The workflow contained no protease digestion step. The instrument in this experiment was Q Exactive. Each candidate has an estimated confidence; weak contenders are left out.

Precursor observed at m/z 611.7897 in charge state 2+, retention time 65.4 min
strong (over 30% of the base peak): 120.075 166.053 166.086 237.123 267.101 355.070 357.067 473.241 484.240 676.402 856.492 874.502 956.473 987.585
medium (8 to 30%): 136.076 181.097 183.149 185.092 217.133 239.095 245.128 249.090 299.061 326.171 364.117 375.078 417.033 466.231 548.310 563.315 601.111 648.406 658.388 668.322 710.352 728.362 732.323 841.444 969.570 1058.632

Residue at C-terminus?
Residue: methionine (M).

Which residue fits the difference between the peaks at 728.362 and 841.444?
The separation is 113.082, consistent with leucine or isoleucine (L/I) at residue mass 113.084.

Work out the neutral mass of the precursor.
1221.565 Da. Working: subtract the proton mass 1.00728 from the m/z, then multiply by 2.

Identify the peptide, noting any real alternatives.
FPIDPGTLDTM(+15.99) (confidence 99%)

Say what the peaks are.
166.053 = y(1); 473.241 = b(4); 267.101 = y(2); 484.240 = int. PGTLD; 956.473 = b(9); 326.171 = int. PID; 728.362 = b(7); 364.117 = y(3)-H2O; 732.323 = y(7)-H2O; 245.128 = b(2); 217.133 = a(2); 841.444 = b(8); 710.352 = b(7)-H2O; 249.090 = y(2)-H2O

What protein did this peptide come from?
Zinc finger MYM-type protein 4 (ZMYM4, Q5VZL5), residues 1510 to 1520.

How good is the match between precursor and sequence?
Since the calculated m/z is 611.7866, the error works out to +5.0 ppm.

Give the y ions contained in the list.
y1 and y2.

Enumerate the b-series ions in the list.
b2, b4, b7, b8 and b9.